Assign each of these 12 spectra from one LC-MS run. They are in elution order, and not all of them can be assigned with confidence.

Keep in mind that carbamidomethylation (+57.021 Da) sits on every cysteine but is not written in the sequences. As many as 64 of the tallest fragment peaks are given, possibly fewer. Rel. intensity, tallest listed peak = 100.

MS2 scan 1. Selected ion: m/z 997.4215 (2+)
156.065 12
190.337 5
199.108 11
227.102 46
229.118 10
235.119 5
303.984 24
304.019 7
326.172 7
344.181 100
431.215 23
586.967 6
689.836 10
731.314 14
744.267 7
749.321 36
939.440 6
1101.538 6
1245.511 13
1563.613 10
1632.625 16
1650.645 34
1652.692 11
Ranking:
1) HPEGQEAPGESEEDASPEV (tentative, 60%)
Explained peaks: y3 = 344.181, y4 = 431.215, y12 = 1245.511, b2 = 235.119, b7 = 749.321, b15 = 1563.613, b16 = 1650.645, y2-18 = 229.118, y3-18 = 326.172, b7-18 = 731.314, int(PE-28) = 199.108, int(PE) = 227.102

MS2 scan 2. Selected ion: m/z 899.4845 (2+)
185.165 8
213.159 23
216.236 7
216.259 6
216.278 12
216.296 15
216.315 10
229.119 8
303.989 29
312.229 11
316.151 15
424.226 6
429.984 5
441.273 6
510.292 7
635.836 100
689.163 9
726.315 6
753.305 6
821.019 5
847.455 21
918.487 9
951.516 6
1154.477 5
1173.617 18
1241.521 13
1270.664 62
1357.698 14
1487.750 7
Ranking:
1) VIVESPPSAAPSSSLASAK (fairly confident, 90%)
Calculated monoisotopic mass: 1796.9520 Da | Organism: Bos taurus
Explained peaks: y9 = 847.455, y9^2+ = 424.226, y10 = 918.487, y13 = 1173.617, y14 = 1270.664, y14^2+ = 635.836, y15 = 1357.698, b2 = 213.159, b3 = 312.229, b4 = 441.273, b10 = 951.516, b5-18 = 510.292, a2 = 185.165, int(VE) = 229.119, int(VES) = 316.151

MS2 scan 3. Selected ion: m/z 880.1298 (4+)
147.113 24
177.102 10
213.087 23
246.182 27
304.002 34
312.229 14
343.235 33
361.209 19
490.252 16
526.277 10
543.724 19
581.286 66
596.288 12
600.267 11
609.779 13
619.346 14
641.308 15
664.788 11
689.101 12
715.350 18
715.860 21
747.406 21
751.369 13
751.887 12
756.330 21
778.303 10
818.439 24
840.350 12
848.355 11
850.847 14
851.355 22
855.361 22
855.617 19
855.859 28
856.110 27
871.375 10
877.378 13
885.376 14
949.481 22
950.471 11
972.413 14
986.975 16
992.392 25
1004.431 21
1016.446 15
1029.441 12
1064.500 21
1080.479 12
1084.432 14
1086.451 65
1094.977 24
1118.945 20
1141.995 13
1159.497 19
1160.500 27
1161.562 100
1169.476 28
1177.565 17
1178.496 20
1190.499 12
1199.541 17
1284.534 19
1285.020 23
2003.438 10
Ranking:
1) RGPSQDDESGGLEDSPDHGACSTPDMAQFEPVK as its M+1 isotope (confident, 99%)
Calculated monoisotopic mass: 3515.4842 Da | Organism: Bos taurus
Explained peaks: y1 = 147.113, y2 = 246.182, y3 = 343.235, y5 = 619.346, y6 = 747.406, y7 = 818.439, y8 = 949.481, y9 = 1064.500, y10 = 1161.562, y10^2+ = 581.286, y20^2+ = 1094.977, y21^2+ = 1159.497, b5 = 526.277, b6 = 641.308, b7 = 756.330, b8 = 885.376, b9 = 972.413, b10 = 1029.441, b11 = 1086.451, b11^2+ = 543.724, b12 = 1199.541, b12^2+ = 600.267, b13^2+ = 664.788, b20^2+ = 1004.431, b21^2+ = 1084.432, b25^2+ = 1284.534, b22-18^2+ = 1118.945, b23-18^2+ = 1169.476, int(PD) = 213.087

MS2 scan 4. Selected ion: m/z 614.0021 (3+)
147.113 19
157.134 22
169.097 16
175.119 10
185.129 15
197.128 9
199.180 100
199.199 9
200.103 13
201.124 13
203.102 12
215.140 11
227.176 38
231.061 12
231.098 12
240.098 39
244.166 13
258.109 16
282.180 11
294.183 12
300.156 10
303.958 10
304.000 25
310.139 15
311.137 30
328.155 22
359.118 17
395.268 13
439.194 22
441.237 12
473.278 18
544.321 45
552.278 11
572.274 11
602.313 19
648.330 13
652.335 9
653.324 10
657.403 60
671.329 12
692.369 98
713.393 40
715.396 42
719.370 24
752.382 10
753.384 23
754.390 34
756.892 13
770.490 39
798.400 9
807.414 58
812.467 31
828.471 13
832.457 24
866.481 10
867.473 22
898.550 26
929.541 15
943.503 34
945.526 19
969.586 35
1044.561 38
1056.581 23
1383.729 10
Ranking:
1) LITEPTEIMVSERPPK (confident, 99%)
Calculated monoisotopic mass: 1838.9812 Da | Organism: Bos taurus
Explained peaks: y1 = 147.113, y2 = 244.166, y6 = 713.393, y7 = 812.467, y8 = 943.503, y9 = 1056.581, y12 = 1383.729, y12^2+ = 692.369, y13^2+ = 756.892, y14^2+ = 807.414, b2 = 227.176, a2 = 199.180, int(ITEP) = 441.237, int(PTEIM) = 572.274

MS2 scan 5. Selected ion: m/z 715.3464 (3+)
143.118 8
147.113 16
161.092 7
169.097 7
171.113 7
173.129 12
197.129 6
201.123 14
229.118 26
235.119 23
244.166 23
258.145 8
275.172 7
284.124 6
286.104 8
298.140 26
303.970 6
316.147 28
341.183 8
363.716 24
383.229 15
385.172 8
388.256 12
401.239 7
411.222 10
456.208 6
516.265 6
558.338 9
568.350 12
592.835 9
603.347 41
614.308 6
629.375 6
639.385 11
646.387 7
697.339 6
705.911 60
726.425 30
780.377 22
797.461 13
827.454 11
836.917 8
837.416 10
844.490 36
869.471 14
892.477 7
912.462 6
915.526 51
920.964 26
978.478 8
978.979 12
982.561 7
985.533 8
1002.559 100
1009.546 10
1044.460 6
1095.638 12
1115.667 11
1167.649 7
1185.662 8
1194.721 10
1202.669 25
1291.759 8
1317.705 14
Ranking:
1) TSDPALGLENDPDAPAAQLAR, carrying a sodium ion in place of a proton (+21.982 Da) at an undetermined site (tentative, 40%)
Explained peaks: y5 = 558.338, y6 = 629.375, y7 = 726.425, y7^2+ = 363.716, y8 = 797.461, y10 = 1009.546, y15^2+ = 780.377, y16^2+ = 836.917, y18^2+ = 920.964, y18^3+ = 614.308, y19^2+ = 978.478, b3-18 = 286.104, a2 = 161.092, y16^2+ isotope = 837.416, y19^2+ isotope = 978.979

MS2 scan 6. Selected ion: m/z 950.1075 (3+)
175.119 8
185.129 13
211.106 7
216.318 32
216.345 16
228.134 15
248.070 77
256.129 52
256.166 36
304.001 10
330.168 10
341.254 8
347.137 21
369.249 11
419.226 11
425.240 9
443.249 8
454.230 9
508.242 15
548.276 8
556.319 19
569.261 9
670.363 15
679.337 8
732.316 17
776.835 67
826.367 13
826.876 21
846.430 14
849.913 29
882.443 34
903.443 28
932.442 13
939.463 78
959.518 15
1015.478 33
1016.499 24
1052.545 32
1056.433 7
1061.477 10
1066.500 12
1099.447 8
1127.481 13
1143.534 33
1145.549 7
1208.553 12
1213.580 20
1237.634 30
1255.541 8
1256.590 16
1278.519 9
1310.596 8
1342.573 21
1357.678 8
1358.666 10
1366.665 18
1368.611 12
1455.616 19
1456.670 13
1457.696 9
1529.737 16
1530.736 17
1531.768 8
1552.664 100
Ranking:
1) VQDDGGADQNYDIVTIGAPAAHCQGFK as its M+1 isotope (tentative, 60%)
Explained peaks: y9 = 1015.478, y9^2+ = 508.242, y11 = 1143.534, y13 = 1357.678, y13^2+ = 679.337, y25^2+ = 1310.596, b2 = 228.134, b2-17 = 211.106

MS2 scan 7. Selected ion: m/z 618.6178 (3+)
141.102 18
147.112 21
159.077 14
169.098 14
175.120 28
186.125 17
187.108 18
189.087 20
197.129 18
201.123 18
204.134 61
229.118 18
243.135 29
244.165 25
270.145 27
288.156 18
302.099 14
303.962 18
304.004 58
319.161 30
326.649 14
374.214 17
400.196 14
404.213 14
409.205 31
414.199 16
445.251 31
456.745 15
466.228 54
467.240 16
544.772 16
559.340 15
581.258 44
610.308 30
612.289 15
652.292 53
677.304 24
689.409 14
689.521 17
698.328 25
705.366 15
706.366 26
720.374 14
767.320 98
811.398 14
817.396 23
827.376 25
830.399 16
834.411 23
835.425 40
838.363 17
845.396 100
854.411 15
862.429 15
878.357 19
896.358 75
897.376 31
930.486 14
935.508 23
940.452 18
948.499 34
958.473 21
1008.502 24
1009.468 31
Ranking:
1) FGTFHSPALEDADFDGK (confident, 99%)
Calculated monoisotopic mass: 1852.8268 Da | Organism: Bos taurus
Explained peaks: y1 = 147.112, y2 = 204.134, y3 = 319.161, y4 = 466.228, y5 = 581.258, y6 = 652.292, y6^2+ = 326.649, y7 = 767.320, y8 = 896.358, b6 = 677.304, b8 = 845.396, b9 = 958.473, y2-18 = 186.125, y2-17 = 187.108, y8-18 = 878.357, b8-18 = 827.376, b8-18^2+ = 414.199, a8 = 817.396, a9 = 930.486, int(PA-28) = 141.102, int(GT) = 159.077, int(PA) = 169.098, int(LE) = 243.135, int(DAD) = 302.099

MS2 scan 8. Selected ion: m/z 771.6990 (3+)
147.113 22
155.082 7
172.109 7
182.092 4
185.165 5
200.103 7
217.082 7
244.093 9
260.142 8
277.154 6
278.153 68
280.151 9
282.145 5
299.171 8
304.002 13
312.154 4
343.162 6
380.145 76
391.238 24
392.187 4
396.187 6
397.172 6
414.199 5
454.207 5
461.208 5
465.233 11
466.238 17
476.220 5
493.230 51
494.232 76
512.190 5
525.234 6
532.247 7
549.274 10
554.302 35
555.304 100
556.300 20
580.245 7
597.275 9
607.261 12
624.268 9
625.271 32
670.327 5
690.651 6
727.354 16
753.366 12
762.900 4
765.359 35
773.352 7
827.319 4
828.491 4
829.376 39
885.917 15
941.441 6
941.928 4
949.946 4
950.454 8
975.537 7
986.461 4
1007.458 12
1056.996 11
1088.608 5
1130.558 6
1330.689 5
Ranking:
1) QAVDQINGGFFSPREPDCFK as its M+1 isotope (fairly confident, 90%)
Calculated monoisotopic mass: 2311.0692 Da | Organism: Bos taurus
Explained peaks: y1 = 147.113, y7^2+ = 476.220, y14^2+ = 829.376, y15^2+ = 885.917, y16^2+ = 949.946, y17^2+ = 1007.458, y18^2+ = 1056.996, b2 = 200.103, b3 = 299.171, b4 = 414.199, y2-17 = 277.154, y16-17^2+ = 941.441, b2-18 = 182.092, b3-17 = 282.145, b4-18 = 396.187, b4-17 = 397.172, b5-17 = 525.234, a2 = 172.109, precursor-18^3+ = 765.359, int(VDQ) = 343.162, y16^2+ isotope = 950.454

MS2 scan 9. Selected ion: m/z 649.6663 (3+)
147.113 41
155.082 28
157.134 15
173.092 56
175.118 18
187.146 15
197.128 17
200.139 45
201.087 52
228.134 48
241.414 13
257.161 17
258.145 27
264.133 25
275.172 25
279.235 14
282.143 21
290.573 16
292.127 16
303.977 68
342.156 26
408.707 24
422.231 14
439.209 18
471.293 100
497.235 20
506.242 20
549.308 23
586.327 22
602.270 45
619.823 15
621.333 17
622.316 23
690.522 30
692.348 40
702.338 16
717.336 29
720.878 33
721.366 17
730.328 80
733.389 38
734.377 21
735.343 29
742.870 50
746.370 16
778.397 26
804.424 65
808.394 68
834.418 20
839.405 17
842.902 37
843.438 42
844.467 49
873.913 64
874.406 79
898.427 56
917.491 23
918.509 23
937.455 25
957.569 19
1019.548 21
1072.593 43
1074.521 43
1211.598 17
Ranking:
1) HGFPYQPTTLAFDPVQK as its M+1 isotope (confident, 99%)
Calculated monoisotopic mass: 1944.9734 Da | Organism: Bos taurus
Explained peaks: y1 = 147.113, y2 = 275.172, y4 = 471.293, y6 = 733.389, y7 = 804.424, b3 = 342.156, b4 = 439.209, b5 = 602.270, b6 = 730.328, y2-18 = 257.161, y2-17 = 258.145, b9-18^2+ = 506.242, a6 = 702.338

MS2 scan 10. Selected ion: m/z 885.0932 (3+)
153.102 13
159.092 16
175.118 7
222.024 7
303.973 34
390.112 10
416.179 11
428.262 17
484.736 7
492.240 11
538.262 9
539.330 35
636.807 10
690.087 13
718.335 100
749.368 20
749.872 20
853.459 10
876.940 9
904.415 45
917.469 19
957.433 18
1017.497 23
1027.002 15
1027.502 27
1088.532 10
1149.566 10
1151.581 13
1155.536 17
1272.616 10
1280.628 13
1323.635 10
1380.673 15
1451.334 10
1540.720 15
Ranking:
1) EAQSPSPPYPTPAGPSALWPESETR as its M+1 isotope (confident, 99%)
Calculated monoisotopic mass: 2651.2504 Da | Organism: Bos taurus
Explained peaks: y1 = 175.118, y4 = 492.240, y6 = 718.335, y7 = 904.415, y8 = 1017.497, y9 = 1088.532, y11 = 1272.616, y11^2+ = 636.807, y14^2+ = 749.368, y19^2+ = 1027.002, b4 = 416.179, b9 = 957.433, b11 = 1155.536, b13 = 1323.635, imm(W) = 159.092, y14^2+ isotope = 749.872, y19^2+ isotope = 1027.502

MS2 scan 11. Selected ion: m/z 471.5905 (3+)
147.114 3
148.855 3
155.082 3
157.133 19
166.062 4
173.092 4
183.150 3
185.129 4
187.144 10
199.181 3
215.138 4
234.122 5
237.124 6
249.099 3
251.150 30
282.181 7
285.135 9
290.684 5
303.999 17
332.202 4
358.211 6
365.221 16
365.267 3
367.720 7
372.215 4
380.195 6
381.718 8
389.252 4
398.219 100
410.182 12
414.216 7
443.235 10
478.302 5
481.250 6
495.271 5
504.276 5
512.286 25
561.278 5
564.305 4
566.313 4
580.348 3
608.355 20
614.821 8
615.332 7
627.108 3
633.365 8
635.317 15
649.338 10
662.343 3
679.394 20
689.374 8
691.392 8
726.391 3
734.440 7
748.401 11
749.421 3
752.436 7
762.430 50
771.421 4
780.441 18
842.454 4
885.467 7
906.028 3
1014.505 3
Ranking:
1) ALTLEHIMDLTR (fairly confident, 90%)
Calculated monoisotopic mass: 1411.7493 Da | Organism: Bos taurus
Explained peaks: y3 = 389.252, y4 = 504.276, y5 = 635.317, y6 = 748.401, y7 = 885.467, y7^2+ = 443.235, y8 = 1014.505, y9^2+ = 564.305, y10^2+ = 614.821, b2 = 185.129, a2 = 157.133

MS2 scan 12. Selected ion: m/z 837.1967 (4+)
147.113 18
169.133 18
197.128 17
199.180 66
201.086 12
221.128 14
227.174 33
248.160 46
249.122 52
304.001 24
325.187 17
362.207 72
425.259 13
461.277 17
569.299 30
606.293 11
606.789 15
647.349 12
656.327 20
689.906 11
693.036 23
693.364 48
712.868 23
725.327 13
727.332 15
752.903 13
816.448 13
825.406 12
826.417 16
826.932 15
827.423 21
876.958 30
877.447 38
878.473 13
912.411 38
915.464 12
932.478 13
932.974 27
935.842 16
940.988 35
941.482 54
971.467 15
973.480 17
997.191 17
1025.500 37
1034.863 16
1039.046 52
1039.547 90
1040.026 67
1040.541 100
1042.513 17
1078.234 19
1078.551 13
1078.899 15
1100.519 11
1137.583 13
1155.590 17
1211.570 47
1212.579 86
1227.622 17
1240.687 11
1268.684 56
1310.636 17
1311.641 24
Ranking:
1) LLEGEENRITIPVQTFSNLQIRETSLDTK as its M+1 isotope (fairly confident, 85%)
Calculated monoisotopic mass: 3343.7623 Da | Organism: Bos taurus
Explained peaks: y1 = 147.113, y2 = 248.160, y13^2+ = 752.903, y15^2+ = 876.958, y16^2+ = 940.988, y18^2+ = 1039.046, y18^3+ = 693.036, y26^3+ = 997.191, b2 = 227.174, b10 = 1155.590, b11 = 1268.684, y8-17 = 932.478, b10-18 = 1137.583, b10-18^2+ = 569.299, a2 = 199.180, a11 = 1240.687, int(PVQ) = 325.187, y18^3+ isotope = 693.364, y16^2+ isotope = 941.482, y18^2+ isotope = 1039.547

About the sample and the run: Species sampled: Bos taurus. Experimental condition: material: hypothalamic arcuate nucleus. Proteolysis was carried out with trypsin. Peptides were fragmented with HCD and the spectra were recorded on Q Exactive HF.